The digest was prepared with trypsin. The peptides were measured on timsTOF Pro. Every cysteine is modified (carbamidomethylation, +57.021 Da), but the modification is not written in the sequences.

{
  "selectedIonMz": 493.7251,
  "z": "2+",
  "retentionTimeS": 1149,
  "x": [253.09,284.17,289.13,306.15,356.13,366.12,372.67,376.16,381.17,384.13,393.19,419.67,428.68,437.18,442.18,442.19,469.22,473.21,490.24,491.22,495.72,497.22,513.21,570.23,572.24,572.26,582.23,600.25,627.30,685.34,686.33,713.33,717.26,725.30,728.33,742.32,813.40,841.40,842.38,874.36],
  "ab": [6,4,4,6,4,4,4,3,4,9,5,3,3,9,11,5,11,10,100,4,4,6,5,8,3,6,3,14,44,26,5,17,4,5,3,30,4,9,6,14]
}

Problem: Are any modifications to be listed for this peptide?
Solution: None.

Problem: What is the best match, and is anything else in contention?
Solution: IMDHPSMR, secure

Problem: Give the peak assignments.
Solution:
ion	m/z
internal-DH	253.09
y2-NH3	289.13
y2	306.15
y3-NH3	376.16
internal-MDH	384.13
y3	393.19
y7-NH3++	428.68
y7++	437.18
a4	469.22
y4-NH3	473.21
y4	490.24
b4	497.22
y5	627.30
y6-NH3	725.30
y6	742.32

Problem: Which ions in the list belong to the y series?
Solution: y2, y3, y4, y5, y6 and y7.

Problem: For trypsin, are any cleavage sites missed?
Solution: Missed cleavages: none.

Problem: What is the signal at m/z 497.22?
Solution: m/z 497.22: b4, the first 4 residues (IMDH), charge 1+.

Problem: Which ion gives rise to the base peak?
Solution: The peak at m/z 490.24 is assigned to y4, which represents the last 4 residues (PSMR), charge 1+.